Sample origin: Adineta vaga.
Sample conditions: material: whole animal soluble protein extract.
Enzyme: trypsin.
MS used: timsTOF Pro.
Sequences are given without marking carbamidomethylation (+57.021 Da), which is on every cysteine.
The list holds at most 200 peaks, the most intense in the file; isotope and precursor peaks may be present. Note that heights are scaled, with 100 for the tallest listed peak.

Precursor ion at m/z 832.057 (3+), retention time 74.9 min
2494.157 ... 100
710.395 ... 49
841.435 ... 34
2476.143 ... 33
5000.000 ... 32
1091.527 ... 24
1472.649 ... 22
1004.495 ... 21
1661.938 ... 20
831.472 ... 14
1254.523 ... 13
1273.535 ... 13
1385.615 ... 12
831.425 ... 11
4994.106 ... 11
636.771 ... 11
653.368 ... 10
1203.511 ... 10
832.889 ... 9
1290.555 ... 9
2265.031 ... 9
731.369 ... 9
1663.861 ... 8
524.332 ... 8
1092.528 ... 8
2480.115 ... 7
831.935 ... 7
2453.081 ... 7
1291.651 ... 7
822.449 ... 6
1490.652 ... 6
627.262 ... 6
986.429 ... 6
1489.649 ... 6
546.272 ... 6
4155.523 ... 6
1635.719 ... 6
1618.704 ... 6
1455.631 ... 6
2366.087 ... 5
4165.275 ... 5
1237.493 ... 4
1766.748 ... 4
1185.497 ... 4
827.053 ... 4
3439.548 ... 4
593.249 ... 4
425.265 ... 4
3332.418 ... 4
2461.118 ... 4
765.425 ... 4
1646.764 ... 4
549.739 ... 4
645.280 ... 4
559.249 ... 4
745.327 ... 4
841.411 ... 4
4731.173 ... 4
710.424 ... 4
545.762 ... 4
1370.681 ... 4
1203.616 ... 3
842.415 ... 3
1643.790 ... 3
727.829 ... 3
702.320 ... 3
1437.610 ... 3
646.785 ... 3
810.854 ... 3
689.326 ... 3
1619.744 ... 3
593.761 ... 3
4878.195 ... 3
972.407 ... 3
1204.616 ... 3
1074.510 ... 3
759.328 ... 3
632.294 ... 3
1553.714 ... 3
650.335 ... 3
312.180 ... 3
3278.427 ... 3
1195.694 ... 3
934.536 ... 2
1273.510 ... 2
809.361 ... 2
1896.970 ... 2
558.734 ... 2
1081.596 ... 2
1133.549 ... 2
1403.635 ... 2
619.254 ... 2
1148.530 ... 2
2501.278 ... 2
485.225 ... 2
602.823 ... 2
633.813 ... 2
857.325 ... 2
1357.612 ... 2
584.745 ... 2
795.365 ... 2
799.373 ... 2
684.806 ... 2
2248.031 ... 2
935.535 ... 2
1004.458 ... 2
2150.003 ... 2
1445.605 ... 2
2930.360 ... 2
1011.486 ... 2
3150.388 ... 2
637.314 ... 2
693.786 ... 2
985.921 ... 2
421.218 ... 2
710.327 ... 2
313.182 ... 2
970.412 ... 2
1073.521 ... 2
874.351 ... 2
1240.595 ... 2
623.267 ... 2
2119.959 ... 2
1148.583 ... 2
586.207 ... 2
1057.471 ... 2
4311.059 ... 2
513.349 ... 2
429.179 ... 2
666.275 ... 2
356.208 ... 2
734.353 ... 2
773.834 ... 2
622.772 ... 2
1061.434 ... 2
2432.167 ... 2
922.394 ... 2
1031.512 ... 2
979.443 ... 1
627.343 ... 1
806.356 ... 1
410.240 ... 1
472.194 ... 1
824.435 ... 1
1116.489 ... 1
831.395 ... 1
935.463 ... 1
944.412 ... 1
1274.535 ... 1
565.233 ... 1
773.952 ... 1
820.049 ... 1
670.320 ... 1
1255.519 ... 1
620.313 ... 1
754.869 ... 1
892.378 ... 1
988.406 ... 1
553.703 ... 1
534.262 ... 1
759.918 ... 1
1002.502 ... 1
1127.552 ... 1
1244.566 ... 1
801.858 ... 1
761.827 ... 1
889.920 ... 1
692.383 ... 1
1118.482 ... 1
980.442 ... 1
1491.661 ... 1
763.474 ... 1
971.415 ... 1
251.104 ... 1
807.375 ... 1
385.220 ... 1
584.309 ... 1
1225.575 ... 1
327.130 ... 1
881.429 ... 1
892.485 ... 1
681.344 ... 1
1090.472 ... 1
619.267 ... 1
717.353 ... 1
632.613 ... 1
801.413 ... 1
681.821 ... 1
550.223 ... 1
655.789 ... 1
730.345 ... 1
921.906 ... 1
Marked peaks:
- 251.104: int. SY
- 312.180: y2
- 327.130: b3-H2O
- 385.220: int. RDI
- 421.218: y7^2
- 425.265: y3
- 485.225: b8-H2O^2
- 524.332: y4
- 546.272: y9^2
- 549.739: b9-H2O^2
- 550.223: b9-NH3^2
- 558.734: b9^2
- 586.207: b5-NH3
- 593.249: b10-H2O^2
- 636.771: b11-H2O^2
- 637.314: y11-H2O^2
- 653.368: y5
- 692.383: y6-H2O
- 702.320: b12^2
- 710.395: y6
- 759.328: b6
- 841.435: y7
- 857.325: b7-NH3
- 874.351: b7
- 970.412: b8-NH3
- 971.415: b8-NH3 iso1
- 985.921: b17^2
- 1004.495: y8
- 1073.521: y9-H2O
- 1074.510: y9-NH3
- 1091.527: y9
- 1092.528: y9 iso1
- 1116.489: b9
- 1185.497: b10-H2O
- 1203.511: b10
- 1273.510: b11-NH3
- 1290.555: b11
- 1291.651: y11
- 1385.615: b12-H2O
- 1403.635: b12
- 1472.649: b13-H2O
- 1490.652: b13
- 1491.661: b13 iso1
- 1635.719: b14-H2O
- 1766.748: b15-H2O
- 2150.003: y18
- 2248.031: y19-NH3
- 2265.031: y19
- 2366.087: y20
- 2494.157: parent
Ranking:
1. QTDEERDIESSLSYMGEVLHR [99%]
Calculated mass: 2493.1442 Da | Share of listed intensity explained: 46% | Bonds covered: 16 of 20 | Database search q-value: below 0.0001 | Residues whose order the peaks leave open: E4-R6, I8-E9, H20-R21